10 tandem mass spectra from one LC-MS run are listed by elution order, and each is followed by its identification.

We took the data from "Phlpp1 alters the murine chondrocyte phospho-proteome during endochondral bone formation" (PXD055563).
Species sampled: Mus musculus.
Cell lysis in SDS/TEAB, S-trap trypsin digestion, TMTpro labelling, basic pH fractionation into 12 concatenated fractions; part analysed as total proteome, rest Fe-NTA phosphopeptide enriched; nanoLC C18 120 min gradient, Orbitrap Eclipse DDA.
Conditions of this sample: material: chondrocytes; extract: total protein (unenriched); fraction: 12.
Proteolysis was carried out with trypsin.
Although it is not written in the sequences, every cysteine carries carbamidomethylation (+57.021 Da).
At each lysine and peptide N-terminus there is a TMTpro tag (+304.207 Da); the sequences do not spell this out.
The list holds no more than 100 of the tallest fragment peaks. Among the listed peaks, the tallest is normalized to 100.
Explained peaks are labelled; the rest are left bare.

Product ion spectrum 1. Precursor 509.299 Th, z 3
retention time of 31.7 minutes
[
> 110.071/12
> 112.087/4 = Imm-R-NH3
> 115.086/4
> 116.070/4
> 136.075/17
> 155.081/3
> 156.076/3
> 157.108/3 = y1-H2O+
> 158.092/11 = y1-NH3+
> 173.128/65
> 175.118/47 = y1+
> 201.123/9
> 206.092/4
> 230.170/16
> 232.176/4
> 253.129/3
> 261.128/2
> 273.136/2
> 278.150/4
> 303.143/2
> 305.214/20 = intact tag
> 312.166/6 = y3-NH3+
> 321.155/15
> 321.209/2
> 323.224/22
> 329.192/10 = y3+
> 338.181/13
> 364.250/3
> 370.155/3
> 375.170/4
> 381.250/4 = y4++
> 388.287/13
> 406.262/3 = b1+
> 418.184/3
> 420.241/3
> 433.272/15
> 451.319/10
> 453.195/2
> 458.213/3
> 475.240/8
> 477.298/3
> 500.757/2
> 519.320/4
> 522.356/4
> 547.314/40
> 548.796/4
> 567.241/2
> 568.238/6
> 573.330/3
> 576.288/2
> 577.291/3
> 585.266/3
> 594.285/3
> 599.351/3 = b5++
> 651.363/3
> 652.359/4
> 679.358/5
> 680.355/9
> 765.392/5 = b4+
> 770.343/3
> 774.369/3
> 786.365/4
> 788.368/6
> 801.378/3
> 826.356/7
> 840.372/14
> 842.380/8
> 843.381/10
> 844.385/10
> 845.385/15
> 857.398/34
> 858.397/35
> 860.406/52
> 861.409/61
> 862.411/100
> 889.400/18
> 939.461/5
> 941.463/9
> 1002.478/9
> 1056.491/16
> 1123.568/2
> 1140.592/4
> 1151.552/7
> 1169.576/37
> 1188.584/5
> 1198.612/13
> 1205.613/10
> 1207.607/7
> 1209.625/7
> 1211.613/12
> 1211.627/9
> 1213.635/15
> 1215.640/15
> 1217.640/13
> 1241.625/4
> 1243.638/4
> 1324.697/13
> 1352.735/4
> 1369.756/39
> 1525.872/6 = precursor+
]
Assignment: TETEKPGR
Confidence: probable, 90%
Also possible: none close

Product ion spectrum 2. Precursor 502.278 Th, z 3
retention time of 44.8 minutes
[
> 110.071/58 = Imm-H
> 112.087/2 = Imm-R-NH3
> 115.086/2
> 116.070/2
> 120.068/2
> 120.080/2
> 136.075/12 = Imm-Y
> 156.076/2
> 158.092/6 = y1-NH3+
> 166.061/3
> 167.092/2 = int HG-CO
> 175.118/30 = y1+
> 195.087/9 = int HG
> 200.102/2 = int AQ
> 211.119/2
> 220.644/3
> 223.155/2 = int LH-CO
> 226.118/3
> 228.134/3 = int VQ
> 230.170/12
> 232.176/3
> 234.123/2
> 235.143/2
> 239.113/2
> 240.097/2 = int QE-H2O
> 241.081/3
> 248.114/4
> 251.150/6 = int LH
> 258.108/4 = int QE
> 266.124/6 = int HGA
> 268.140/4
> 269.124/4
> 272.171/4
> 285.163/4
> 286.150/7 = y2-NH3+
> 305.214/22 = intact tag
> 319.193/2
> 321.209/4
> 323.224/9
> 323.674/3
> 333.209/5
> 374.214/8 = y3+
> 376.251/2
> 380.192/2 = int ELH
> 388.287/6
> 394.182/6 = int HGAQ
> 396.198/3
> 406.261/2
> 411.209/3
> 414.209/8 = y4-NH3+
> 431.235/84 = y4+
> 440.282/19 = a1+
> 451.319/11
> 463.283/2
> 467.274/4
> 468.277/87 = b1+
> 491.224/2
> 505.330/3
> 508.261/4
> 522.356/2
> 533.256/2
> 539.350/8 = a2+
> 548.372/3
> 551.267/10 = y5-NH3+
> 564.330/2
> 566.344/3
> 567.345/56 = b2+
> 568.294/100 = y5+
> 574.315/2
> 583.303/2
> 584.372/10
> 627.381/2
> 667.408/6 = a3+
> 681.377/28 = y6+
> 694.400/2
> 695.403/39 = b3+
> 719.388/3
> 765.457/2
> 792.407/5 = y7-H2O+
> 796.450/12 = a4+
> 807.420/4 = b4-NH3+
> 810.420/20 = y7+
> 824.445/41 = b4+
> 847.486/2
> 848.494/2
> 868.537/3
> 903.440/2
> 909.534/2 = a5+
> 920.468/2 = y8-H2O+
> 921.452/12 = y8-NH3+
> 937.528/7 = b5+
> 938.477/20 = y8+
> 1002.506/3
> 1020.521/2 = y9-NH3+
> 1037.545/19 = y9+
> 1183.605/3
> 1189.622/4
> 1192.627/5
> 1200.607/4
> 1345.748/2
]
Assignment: YVQELHGAQR
Confidence: confident, 99%
Also possible: none close

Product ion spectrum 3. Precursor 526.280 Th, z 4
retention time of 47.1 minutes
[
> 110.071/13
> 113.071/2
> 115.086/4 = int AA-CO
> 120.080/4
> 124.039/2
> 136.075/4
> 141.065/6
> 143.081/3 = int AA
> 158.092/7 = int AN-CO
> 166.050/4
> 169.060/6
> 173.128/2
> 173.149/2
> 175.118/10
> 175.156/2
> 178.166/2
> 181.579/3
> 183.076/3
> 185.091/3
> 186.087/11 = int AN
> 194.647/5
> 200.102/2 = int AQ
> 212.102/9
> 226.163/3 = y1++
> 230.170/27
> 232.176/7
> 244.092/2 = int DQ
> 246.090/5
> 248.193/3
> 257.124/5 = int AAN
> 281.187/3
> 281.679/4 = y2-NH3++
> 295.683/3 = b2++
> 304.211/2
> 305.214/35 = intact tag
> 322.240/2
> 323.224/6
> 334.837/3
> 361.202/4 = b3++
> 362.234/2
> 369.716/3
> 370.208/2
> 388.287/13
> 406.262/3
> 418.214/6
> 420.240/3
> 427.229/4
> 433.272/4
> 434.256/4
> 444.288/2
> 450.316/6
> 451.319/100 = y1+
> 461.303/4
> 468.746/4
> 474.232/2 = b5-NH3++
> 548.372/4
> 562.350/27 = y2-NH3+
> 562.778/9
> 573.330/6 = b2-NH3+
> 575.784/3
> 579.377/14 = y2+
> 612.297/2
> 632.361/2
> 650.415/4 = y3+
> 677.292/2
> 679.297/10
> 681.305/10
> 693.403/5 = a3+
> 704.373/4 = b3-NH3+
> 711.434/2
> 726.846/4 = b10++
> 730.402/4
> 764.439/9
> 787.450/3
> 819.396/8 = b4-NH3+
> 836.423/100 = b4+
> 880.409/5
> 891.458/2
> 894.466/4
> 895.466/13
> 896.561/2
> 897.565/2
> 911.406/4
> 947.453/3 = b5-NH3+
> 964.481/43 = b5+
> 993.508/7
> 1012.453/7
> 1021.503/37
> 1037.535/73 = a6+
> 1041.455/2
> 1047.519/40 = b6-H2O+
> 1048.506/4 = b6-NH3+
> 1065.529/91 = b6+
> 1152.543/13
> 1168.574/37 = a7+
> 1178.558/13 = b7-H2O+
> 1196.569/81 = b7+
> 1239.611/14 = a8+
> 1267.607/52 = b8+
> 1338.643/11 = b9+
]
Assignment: REMDQTMAANAQK
Confidence: confident, 99%
Also possible: none close

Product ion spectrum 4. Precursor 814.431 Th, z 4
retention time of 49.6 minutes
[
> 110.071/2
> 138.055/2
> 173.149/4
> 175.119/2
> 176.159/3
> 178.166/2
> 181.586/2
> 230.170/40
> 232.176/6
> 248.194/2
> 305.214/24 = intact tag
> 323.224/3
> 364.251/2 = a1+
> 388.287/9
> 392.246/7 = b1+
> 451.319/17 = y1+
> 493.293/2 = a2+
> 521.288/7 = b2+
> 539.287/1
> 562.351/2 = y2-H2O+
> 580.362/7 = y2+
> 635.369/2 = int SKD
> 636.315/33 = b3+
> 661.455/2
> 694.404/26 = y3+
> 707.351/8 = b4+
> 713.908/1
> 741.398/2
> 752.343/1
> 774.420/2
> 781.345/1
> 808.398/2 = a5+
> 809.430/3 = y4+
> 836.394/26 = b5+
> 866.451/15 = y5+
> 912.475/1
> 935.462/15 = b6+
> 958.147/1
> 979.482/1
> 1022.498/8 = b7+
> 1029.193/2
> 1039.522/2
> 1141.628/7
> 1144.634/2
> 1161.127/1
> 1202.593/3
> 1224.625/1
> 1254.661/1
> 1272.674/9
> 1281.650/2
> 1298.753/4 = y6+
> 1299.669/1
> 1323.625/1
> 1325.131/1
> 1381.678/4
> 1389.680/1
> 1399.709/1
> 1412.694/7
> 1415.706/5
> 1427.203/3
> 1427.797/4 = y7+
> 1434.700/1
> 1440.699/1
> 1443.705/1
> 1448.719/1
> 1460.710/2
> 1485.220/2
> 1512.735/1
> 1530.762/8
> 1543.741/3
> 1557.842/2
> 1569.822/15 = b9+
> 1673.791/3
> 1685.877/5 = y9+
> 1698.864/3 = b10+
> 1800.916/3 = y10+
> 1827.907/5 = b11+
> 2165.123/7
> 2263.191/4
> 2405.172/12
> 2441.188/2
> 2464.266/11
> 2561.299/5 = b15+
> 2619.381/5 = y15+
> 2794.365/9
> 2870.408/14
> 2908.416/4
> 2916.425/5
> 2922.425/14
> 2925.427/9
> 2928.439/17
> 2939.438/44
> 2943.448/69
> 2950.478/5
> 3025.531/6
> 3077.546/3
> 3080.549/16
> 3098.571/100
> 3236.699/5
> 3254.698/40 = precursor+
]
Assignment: SEDAEVSKDEEEKGDNEK
Confidence: confident, 99%
Also possible: none close

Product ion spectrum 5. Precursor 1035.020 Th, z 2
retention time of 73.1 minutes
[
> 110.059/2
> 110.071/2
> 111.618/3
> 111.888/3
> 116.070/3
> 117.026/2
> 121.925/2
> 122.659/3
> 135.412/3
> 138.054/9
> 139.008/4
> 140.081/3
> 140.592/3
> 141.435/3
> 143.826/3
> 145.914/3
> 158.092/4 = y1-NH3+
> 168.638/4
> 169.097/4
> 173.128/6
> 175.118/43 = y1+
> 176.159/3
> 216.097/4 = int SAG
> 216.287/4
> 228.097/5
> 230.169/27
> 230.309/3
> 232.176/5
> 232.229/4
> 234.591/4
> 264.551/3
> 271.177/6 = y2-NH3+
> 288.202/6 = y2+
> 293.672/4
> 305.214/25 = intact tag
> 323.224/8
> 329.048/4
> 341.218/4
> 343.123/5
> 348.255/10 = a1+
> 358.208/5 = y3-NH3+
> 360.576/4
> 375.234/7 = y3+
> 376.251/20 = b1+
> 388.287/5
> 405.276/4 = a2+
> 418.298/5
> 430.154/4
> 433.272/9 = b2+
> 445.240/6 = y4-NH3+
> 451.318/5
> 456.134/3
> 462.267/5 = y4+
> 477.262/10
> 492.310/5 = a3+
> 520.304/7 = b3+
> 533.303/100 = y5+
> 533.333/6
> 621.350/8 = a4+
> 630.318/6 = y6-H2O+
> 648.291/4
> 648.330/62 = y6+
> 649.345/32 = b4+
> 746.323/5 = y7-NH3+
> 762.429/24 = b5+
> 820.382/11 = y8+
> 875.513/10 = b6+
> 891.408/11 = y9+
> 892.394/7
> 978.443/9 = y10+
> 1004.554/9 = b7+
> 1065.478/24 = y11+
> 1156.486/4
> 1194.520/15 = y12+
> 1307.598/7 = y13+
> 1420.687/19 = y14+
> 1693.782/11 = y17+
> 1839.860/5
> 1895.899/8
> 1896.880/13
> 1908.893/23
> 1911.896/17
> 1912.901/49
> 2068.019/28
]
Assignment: AGSELLESSAGDDASSLR
Confidence: confident, 99%
Also possible: none close

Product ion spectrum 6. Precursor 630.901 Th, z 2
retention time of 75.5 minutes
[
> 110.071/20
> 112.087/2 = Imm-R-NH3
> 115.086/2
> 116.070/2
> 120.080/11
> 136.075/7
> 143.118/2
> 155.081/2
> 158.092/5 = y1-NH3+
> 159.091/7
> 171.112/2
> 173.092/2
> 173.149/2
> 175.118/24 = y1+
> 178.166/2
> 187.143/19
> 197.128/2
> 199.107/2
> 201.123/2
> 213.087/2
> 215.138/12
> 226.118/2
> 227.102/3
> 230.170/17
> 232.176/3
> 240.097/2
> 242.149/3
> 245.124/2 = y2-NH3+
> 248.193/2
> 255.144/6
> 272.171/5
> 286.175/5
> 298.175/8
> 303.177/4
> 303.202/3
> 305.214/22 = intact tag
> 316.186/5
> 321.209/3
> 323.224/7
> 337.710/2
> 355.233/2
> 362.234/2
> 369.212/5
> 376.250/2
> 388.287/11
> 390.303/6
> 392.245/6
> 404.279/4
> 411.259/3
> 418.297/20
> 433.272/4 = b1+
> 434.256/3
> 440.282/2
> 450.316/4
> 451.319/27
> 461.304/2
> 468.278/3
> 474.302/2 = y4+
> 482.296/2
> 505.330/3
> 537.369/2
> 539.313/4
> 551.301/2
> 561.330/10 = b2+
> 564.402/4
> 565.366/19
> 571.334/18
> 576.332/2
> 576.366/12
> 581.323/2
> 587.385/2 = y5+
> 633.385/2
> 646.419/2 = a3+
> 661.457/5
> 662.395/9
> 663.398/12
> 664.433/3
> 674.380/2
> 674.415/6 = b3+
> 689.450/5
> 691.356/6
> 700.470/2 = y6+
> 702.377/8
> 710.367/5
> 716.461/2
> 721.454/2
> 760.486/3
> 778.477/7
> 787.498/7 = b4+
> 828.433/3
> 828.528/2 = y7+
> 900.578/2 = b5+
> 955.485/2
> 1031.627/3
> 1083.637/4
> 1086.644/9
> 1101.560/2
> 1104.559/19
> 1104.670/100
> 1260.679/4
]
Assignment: QQLLLVSR
Confidence: probable, 90%
Also possible: none close

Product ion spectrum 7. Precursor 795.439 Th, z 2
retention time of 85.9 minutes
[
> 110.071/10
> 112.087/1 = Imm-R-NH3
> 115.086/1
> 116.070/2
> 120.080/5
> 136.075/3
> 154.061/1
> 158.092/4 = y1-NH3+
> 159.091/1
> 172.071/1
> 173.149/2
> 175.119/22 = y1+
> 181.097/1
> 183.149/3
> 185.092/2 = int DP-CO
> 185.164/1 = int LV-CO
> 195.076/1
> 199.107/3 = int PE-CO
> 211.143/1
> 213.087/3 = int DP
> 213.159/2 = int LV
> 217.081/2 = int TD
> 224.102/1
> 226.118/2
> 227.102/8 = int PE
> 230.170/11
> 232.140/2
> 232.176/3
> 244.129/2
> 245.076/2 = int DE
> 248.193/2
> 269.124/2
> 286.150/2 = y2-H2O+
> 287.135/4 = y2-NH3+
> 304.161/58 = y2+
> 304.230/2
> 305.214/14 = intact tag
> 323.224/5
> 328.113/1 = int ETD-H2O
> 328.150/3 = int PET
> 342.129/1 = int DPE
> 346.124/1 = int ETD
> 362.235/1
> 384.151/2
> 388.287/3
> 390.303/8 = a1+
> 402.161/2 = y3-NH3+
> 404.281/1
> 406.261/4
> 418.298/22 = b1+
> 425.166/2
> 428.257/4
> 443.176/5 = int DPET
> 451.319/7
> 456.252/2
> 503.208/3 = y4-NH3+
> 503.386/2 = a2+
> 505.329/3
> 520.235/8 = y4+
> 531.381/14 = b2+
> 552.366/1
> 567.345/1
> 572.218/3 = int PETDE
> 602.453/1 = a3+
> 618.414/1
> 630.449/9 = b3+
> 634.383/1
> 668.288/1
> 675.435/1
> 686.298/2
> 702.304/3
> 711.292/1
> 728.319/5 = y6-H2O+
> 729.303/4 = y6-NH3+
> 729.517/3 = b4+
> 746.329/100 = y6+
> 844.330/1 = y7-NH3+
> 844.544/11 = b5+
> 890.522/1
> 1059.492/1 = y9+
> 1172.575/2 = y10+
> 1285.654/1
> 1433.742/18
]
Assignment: LLVVDPETDER
Confidence: confident, 99%
Also possible: none close

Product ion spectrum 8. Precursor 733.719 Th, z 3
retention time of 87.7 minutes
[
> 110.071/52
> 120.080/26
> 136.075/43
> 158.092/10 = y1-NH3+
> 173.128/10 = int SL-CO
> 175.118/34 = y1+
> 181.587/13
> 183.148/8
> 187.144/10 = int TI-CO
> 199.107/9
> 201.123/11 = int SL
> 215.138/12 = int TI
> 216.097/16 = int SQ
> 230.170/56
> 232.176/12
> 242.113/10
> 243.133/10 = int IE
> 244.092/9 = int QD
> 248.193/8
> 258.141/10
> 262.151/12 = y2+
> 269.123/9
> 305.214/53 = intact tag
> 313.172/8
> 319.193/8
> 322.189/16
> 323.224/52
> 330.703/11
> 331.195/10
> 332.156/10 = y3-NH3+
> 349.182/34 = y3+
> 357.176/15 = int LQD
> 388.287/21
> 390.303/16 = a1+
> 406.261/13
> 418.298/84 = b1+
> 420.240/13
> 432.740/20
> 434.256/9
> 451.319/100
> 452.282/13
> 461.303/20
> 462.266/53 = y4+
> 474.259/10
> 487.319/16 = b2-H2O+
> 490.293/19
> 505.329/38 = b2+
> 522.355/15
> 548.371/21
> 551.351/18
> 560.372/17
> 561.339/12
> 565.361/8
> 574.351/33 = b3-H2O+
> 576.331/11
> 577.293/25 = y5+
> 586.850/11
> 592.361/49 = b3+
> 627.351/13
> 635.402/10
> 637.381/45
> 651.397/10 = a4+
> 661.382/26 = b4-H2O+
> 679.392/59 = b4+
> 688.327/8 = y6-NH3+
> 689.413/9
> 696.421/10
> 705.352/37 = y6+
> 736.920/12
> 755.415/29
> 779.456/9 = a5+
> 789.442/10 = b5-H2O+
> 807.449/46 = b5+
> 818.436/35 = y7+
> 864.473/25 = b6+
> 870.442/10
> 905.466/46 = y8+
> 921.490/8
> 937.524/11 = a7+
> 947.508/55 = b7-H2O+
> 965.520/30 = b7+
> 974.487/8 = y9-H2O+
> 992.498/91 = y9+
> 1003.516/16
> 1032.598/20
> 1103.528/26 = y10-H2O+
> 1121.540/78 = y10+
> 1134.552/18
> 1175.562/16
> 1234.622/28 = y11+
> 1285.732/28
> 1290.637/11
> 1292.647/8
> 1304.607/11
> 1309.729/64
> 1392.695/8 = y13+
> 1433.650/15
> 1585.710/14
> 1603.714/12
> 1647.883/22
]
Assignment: LSSSQGTIESSLQDISSR
Confidence: confident, 99%
Also possible: none close

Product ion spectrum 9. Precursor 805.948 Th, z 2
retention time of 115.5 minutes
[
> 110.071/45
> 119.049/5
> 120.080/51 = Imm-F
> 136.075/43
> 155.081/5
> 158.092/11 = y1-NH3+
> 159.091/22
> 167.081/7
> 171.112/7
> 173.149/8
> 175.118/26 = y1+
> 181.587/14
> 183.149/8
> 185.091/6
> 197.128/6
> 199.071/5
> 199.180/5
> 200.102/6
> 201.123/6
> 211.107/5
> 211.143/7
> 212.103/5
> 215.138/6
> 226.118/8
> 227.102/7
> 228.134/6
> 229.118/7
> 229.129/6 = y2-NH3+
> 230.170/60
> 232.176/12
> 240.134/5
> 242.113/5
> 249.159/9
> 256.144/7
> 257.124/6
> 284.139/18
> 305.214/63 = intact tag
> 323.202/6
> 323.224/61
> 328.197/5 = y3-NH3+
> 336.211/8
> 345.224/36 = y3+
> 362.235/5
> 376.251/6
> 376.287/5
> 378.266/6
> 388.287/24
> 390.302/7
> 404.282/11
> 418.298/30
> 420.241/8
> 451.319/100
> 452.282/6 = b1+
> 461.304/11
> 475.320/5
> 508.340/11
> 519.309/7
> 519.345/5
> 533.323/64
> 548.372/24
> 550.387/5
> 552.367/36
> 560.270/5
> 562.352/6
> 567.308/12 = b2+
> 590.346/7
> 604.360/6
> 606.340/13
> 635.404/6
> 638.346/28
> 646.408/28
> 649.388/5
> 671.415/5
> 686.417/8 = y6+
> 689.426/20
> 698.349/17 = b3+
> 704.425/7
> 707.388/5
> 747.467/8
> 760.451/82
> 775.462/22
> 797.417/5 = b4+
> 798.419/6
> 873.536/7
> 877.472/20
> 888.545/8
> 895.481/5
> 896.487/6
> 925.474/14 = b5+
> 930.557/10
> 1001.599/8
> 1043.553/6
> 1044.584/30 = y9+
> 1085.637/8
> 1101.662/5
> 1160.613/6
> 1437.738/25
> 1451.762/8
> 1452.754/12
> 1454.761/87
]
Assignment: FDMVQLIDVAR
Confidence: probable, 90%
Also possible: none close

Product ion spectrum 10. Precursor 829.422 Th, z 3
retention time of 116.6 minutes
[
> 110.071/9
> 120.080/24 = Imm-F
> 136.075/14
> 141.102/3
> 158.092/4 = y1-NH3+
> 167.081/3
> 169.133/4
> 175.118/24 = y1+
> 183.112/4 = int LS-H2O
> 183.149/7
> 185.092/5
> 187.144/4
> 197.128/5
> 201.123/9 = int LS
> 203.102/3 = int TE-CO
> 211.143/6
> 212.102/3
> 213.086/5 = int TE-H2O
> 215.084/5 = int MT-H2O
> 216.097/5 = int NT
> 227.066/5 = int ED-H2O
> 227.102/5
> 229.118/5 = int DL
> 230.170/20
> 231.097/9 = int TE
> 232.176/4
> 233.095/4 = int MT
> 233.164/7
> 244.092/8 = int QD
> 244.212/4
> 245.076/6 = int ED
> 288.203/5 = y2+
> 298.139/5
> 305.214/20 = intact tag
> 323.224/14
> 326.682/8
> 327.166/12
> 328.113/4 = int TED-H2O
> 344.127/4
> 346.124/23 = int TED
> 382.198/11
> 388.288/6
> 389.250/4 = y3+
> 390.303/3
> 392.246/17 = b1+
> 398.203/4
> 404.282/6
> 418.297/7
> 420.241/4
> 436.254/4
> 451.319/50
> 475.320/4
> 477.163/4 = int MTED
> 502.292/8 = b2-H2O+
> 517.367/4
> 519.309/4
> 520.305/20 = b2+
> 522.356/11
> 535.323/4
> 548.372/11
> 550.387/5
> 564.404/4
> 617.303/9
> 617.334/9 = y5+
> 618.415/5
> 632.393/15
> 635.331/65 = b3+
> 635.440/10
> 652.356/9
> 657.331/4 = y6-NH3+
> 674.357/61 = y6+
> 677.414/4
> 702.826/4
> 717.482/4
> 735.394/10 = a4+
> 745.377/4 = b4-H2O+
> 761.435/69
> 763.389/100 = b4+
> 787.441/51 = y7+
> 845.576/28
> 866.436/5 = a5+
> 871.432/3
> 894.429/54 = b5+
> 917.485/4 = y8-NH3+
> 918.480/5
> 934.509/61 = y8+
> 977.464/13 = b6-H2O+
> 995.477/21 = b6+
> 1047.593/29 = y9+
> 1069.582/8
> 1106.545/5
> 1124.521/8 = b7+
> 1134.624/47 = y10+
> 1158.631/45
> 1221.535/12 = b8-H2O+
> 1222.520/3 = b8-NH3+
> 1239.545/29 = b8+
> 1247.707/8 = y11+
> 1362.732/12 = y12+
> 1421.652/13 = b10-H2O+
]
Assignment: SQDQMTEDLSLFLGNNTIR
Confidence: confident, 99%
Also possible: none close
Probably co-isolated: DVLEPTQALAAGAVPILAK (3+), giving y1+ = 451.32, b2+ = 519.31, y2+ = 522.36, b3+ = 632.39, y3+ = 635.44, b4+ = 761.44, y5+ = 845.58, b8+ = 1158.63